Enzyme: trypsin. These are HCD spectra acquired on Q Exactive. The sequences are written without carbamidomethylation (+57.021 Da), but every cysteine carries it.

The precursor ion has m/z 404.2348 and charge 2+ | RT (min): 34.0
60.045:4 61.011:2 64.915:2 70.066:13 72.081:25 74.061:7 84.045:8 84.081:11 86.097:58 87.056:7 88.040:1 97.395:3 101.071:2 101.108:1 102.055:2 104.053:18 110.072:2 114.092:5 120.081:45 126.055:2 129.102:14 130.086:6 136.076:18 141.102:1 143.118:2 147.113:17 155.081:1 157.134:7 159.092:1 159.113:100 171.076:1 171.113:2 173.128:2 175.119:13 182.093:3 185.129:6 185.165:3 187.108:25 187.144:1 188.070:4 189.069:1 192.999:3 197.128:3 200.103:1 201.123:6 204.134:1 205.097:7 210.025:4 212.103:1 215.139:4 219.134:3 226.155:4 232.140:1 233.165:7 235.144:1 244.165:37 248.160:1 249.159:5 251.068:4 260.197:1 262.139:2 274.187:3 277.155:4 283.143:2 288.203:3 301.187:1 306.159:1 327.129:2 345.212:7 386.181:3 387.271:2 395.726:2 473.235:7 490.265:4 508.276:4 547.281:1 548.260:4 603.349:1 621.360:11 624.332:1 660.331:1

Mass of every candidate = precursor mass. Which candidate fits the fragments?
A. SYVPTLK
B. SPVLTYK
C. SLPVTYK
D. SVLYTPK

Answer: D
The number of matched b and y ions is 2 for A, 1 for B, 2 for C and 6 for D.

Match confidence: very high
Fragment ions:
60.045: a_1
70.066: imm P
72.081: imm V
74.061: imm T
84.081: imm K-NH3
86.097: imm L/I
101.108: imm K
129.102: y_1-H2O
130.086: y_1-NH3
136.076: imm Y
147.113: y_1
159.113: a_2
187.108: b_2
226.155: y_2-H2O
244.165: y_2
249.159: internal-LY-CO
277.155: internal-LY
345.212: y_3
490.265: y_4-H2O
508.276: y_4
603.349: y_5-H2O
621.360: y_5